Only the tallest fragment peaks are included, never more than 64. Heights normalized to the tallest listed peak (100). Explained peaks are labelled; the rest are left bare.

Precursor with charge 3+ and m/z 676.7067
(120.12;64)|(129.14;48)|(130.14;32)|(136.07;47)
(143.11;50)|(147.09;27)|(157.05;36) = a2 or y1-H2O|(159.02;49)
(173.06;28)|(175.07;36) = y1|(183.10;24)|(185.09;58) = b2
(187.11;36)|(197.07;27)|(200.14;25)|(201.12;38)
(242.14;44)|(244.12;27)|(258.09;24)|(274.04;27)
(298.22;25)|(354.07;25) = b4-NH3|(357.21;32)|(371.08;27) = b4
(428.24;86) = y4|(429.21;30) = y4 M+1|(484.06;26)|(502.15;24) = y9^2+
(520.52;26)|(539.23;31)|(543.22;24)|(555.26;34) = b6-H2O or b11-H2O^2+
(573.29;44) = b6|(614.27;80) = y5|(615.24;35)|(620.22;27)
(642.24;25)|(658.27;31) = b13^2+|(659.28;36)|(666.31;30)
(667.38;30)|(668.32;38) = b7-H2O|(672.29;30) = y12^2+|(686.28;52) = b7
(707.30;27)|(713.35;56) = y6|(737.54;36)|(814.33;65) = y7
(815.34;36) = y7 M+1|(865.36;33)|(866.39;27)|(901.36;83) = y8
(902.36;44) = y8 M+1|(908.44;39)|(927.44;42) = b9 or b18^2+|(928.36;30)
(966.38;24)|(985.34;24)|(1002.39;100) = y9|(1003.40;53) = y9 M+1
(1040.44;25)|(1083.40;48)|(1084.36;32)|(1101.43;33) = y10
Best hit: IAADTTLLQVTSTVE(+57.02)PVGR
Match confidence: 0.90
PTMs: carbamidomethylation on E15
Chemical formula: C87H150N24O31
Calculated monoisotopic mass: 2027.0899 Da
Precursor error: +4.1 ppm
Share of listed intensity explained: 47%
Cleavages seen: 12 of 18
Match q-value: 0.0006
Organism: Exaiptasia diaphana

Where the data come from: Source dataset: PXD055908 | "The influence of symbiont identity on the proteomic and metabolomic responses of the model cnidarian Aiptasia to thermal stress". Species: Exaiptasia diaphana. Host fraction separated from symbionts by centrifugation, freeze-dried; proteins from metabolite-extraction pellet by filter-aided prep (SDC, reduction, alkylation, trypsin), C18 desalting; nanoLC C18 gradient, Orbitrap Fusion Lumos DDA top-20 HCD, ion-trap MS2. Conditions of this sample: material: host tissue fraction (symbionts removed). Digestion of the proteins employed trypsin. The instrument in this experiment was Orbitrap Fusion Lumos; ions were fragmented by HCD. Fragment masses are of low resolution, good to about 0.5 m/z.